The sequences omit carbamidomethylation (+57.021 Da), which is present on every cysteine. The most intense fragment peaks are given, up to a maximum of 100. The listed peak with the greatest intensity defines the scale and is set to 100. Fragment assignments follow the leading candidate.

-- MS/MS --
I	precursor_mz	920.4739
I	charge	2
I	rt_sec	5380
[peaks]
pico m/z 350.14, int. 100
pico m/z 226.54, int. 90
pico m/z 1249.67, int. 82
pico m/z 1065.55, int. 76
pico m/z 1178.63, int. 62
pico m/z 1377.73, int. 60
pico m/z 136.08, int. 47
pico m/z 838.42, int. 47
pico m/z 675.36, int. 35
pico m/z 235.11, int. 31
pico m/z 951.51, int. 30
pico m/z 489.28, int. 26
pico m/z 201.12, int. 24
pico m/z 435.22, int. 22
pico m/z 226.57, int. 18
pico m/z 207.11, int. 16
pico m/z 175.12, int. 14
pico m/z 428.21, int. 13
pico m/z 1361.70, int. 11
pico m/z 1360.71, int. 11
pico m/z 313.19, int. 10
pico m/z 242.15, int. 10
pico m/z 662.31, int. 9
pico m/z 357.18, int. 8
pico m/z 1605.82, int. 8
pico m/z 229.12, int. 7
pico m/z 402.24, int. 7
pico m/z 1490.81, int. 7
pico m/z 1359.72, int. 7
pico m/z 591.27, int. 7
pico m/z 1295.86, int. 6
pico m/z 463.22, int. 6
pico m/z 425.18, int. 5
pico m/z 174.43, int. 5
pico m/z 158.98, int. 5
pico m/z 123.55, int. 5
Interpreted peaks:
175.12: y1 +R
402.24: y3 +QV
489.28: y4 +S
675.36: y5 +W
838.42: y6 +Y
951.51: y7 +L
1065.55: y8 +N
1178.63: y9 +L
1249.67: y10 +A
1377.73: y11 +Q
1490.81: y12 +I
235.11: b2 +YA
350.14: b3 +D
463.22: b4 +I
591.27: b5 +Q
662.31: b6 +A
1359.72: y11-H2O
1360.71: y11-NH3
207.11: a2
435.22: a4
201.12: int DI-CO
229.12: int DI
242.15: int IQ
313.19: int IQA
357.18: int DIQ
428.21: int ADIQ
136.08: imm. Y
1361.70: y11-NH3+i
Sequence: YADIQALNLYWSQVR [99%]
Modifications: none
Molecular formula: C85H126N22O24
Calculated monoisotopic mass: 1838.9315 Da
Precursor mass error: +0.9 ppm
Share of listed intensity explained: 85%
Observed mass: 1838.933 Da
Order taken from the database: Y1-A2, Q13-V14

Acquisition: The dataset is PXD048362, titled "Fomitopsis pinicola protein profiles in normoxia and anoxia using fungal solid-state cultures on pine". Sample organism: Fomitopsis pinicola. The digest was prepared with trypsin. Spectra from Orbitrap Exploris 480.